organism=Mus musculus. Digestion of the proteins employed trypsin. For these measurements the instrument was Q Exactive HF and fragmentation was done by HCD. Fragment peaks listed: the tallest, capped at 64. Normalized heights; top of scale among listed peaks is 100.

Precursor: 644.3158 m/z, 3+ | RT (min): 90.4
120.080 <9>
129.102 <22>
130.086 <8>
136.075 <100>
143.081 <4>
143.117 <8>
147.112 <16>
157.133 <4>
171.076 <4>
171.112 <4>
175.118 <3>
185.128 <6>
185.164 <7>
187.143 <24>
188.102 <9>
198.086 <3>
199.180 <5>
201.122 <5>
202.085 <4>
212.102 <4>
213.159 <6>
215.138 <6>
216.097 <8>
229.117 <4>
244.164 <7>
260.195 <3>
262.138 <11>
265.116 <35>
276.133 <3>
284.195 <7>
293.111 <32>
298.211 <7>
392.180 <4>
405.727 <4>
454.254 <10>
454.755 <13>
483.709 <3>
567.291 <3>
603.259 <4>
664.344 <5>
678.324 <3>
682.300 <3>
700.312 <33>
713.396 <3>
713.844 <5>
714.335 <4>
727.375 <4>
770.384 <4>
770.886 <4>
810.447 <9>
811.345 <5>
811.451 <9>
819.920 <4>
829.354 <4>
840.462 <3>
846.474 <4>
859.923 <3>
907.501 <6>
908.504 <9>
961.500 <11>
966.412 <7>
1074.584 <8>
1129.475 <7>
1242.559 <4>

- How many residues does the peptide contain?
  16 residues.

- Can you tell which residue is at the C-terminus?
  Lysine (K).

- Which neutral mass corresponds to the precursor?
  Multiplying (m/z − 1.00728) by 3 gives a neutral mass of 1929.926 Da.

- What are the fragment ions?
  147.112 y1, 262.138 y2, 603.259 y5, 700.312 y6, 829.354 y7, 966.412 y8, 483.709 y8++, 1129.475 y9, 1242.559 y10, 678.324 y11++, 713.844 y12++, 770.384 y13++, 819.920 y14++, 293.111 b2, 392.180 b3, 129.102 y1-H2O, 130.086 y1-NH3, 682.300 y6-H2O, 811.345 y7-H2O, 265.116 a2, 157.133 int(LA-CO), 185.128 int(LA), 185.164 int(VL-CO), 201.122 int(EV-CO), 213.159 int(VL), 229.117 int(EV), 284.195 int(VLA), 298.211 int(LAL), 136.075 immonium Y, 770.886 y13++ isotope

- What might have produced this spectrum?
  YEVLALLYHEPPEDDK (confidence 0.99)

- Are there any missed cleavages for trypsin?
  No missed cleavages.

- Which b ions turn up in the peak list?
  b2 and b3.